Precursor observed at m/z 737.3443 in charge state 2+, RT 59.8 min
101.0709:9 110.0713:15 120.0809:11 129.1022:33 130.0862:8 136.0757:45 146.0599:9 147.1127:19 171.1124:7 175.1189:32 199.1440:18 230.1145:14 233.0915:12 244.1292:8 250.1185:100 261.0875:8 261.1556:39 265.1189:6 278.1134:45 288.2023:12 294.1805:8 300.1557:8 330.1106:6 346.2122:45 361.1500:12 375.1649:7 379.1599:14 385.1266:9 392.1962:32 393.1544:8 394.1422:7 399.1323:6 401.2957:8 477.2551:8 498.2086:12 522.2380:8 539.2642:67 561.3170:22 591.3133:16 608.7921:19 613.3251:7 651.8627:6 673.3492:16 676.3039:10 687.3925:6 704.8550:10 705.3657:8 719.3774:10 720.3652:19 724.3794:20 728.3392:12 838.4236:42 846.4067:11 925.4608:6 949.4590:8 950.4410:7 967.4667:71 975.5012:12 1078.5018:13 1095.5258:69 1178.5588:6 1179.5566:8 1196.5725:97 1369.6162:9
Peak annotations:
101.0709,imm(Q)
136.0757,imm(Y)
175.1189,y1
230.1145,int(TQ)
250.1185,a2
261.0875,b2-17
265.1189,int(YT)
278.1134,b2
288.2023,y2
361.1500,b3-18
379.1599,b3
539.2642,y8-18^2+
561.3170,y4
724.3794,y5
728.3392,p-18^2+
838.4236,y6
949.4590,y7-18
950.4410,y7-17
967.4667,y7
1078.5018,y8-17
1095.5258,y8
1178.5588,y9-18
1179.5566,y9-17
1196.5725,y9
Rank 1: NYTQENYC(cam)ILR
Confidence: 50%
Could also be: NYTQENYC(cam)LLR - 50%
The I/L forms fit the peaks equally well.

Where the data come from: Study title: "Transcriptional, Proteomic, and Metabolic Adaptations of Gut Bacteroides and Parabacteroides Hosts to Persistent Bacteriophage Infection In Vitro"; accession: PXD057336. The digestion used trypsin. For these measurements the instrument was Orbitrap Exploris 480 and fragmentation was done by HCD.